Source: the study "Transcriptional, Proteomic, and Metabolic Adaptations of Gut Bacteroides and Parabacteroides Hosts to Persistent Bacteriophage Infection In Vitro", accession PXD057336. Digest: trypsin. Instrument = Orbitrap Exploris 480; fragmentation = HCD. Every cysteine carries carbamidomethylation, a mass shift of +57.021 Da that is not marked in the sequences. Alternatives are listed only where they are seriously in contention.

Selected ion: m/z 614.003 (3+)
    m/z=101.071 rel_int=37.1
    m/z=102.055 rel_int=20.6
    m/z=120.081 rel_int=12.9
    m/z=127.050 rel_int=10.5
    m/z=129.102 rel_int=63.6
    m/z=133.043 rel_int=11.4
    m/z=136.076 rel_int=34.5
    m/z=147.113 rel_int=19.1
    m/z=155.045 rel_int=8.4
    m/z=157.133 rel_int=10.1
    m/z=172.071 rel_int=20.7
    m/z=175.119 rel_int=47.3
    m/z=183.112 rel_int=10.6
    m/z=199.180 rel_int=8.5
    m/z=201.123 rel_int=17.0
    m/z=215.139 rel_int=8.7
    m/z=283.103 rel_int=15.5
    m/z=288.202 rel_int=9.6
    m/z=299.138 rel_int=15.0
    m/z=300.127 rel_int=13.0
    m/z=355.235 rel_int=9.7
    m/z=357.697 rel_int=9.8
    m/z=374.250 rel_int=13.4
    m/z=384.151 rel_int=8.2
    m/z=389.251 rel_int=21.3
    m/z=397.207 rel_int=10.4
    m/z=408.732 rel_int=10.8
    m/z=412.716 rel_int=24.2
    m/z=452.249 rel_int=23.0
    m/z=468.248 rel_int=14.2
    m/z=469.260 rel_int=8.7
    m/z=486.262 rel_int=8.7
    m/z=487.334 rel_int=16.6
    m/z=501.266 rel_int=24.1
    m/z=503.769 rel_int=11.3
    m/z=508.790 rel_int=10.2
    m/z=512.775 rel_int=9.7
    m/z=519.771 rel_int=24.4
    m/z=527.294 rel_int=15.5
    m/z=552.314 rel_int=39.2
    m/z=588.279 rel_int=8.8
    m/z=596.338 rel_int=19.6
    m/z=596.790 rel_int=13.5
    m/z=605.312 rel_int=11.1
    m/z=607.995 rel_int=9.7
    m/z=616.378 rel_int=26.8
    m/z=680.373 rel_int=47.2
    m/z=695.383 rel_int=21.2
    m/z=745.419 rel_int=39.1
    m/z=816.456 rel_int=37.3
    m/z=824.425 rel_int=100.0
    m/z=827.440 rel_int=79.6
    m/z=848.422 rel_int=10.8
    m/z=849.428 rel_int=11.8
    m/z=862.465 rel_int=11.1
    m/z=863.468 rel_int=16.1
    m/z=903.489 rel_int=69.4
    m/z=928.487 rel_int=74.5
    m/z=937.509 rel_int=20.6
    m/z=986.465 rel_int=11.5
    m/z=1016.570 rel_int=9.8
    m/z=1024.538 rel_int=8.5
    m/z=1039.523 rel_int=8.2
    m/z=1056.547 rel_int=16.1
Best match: AADRIPAEISAEEIAKR, secure
Mods: none | Share of listed intensity explained: 40% | Bonds covered: 10 of 16 | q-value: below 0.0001 | From protein: Ribonuclease R (rnr, A0A415NB75) | Location: 243-259 | Observed mass: 1838.987 Da
Fragment assignments:
| m/z | ion |
|---|---|
| 175.12 | y1 |
| 374.25 | y3 |
| 487.33 | y4 |
| 616.38 | y5 |
| 745.42 | y6 |
| 816.46 | y7 |
| 408.73 | y7 2+ |
| 903.49 | y8 |
| 452.25 | y8 2+ |
| 1016.57 | y9 |
| 508.79 | y9 2+ |
| 527.29 | b5 |
| 695.38 | b7 |
| 824.43 | b8 |
| 412.72 | b8 2+ |
| 937.51 | b9 |
| 469.26 | b9 2+ |
| 1024.54 | b10 |
| 512.78 | b10 2+ |
| 503.77 | b10-H2O 2+ |
| 608.00 | precursor-H2O 3+ |
| 102.06 | Imm-E |
Likely also present: GNQTFQYTIR (2+, m/z 614.31): b2 172.07, y2 288.20, b3 300.13, y3 389.25, y4 552.31, y5 680.37, y6 827.44, y7 928.49, y8 1056.55